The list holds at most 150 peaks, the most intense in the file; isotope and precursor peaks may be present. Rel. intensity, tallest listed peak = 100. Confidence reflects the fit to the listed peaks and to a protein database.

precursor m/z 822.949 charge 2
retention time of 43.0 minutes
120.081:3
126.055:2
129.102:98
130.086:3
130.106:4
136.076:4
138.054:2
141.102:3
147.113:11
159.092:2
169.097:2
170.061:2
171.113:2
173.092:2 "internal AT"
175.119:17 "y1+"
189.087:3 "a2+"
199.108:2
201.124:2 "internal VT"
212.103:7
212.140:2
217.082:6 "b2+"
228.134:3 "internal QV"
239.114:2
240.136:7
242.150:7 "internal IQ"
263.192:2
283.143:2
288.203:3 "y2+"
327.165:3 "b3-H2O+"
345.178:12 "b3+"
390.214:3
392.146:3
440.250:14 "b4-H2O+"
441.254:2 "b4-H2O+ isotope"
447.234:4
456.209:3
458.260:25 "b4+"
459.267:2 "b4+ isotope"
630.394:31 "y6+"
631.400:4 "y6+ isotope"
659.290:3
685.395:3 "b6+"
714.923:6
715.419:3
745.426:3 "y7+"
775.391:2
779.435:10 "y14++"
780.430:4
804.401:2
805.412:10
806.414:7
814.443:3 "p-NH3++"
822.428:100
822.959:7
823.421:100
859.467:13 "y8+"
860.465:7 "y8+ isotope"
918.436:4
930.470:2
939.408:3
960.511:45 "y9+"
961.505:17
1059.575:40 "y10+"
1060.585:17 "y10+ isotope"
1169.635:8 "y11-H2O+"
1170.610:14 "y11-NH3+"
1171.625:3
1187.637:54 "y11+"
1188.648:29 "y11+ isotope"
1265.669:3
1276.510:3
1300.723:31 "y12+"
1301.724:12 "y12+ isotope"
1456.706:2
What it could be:
#1 SEKIQVTNDGATILR (firm, 99%)
PTMs: none
Molecular formula: C69H121N21O25
Calculated monoisotopic mass: 1643.8842 Da
Bonds covered: 11 of 14
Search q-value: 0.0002
Neutral mass: 1643.883 Da
Residues the ladder does not order: G10-I13

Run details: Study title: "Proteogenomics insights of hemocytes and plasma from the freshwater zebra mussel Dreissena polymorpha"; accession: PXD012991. The sample derives from Dreissena polymorpha. Proteolysis: trypsin. Source instrument: Q Exactive.